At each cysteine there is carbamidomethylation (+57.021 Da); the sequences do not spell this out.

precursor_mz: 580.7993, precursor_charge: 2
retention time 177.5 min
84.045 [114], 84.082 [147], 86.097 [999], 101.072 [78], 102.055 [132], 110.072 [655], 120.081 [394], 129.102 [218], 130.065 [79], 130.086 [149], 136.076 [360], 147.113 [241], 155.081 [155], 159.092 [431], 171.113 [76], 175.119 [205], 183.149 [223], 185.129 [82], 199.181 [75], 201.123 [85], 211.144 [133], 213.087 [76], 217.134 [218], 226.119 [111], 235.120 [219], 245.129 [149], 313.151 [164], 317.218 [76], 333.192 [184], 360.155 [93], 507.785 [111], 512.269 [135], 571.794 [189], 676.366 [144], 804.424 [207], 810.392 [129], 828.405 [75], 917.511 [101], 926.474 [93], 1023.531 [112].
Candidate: HPFDFALWK
Probability correct: 0.98
PTMs: none
Monoisotopic mass: 1159.5815 Da
Intensity explained: 64%
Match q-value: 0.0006
Neutral mass: 1159.584 Da
Annotated peaks: L/I immonium (86.097) | H immonium (110.072) | W immonium (159.092) | F immonium (120.081) | y1 (147.113) | b2 (235.120) | y1-H2O (129.102) | internal-PF-CO (217.134) | parent-H2O²⁺ (571.794) | y2 (333.192) | y1-NH3 (130.086) | internal-PF (245.129) | K-NH3 immonium (84.082) | y8²⁺ (512.269) | b7-H2O (810.392) | y8 (1023.531) | y7 (926.474) | internal-PFD (360.155) | internal-AL (185.129) | b7 (828.405)

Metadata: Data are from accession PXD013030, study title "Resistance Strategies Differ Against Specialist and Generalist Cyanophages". The sample: organism: Synechococcus; treatment: cyanophage infection. Cleaved with trypsin. The mass spectrometer used was Q Exactive, with HCD as the fragmentation method.